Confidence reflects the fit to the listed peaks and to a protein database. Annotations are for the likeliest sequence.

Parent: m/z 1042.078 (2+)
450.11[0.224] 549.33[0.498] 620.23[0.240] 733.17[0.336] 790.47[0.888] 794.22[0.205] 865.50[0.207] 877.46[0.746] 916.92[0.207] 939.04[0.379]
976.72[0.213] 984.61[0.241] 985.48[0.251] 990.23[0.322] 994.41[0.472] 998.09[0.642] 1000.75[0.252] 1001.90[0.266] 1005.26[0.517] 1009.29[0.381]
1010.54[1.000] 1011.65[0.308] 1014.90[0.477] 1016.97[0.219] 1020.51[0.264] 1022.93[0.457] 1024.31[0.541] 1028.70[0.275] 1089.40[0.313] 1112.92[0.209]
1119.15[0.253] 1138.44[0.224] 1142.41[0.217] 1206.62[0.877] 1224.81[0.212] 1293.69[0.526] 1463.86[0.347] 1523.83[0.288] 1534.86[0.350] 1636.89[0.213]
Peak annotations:
- 865.50: y6
- 994.41: y7 +E
- 1206.62: y9 +PD
- 1293.69: y10 +S
- 1463.86: y11 +K(ac)
- 1534.86: y12 +A
- 450.11: b2 +(tmt)-GY
- 549.33: b3 +V
- 620.23: b4 +A
- 790.47: b5 +K(ac)
- 877.46: b6 +S
- 1523.83: b12
- 1636.89: b13 +I
Possible identities:
1. (tmt)-GYVAK(ac)SPDEAYAIAK(tmt): 99%
Modified residues: a TMT 6/10/11-plex tag on the N-terminus, acetylation on K5 and a TMT 6/10/11-plex tag on K15 | Chemical formula: C90[13C]8H153N19[15N]2O28 | Monoisotopic mass: 2082.1403 Da | Backbone bonds with an ion: 9 of 14 | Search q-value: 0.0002 | Source protein: Succinate--CoA ligase [ADP-forming] subunit beta, mitochondrial (SUCLA2, Q9P2R7) | Protein's organism: Homo sapiens | Precursor neutral mass: 2082.141 Da | Stretches of unproven order: G1-Y2, P7-D8, A10-A12, A14-K15

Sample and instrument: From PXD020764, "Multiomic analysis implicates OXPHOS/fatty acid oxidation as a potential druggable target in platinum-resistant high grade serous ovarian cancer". The material is from Homo sapiens. Digestion: trypsin. Peptides were fragmented with CID and the spectra were recorded on Orbitrap Fusion. Low-resolution MS/MS; allow 0.5 m/z on fragment masses.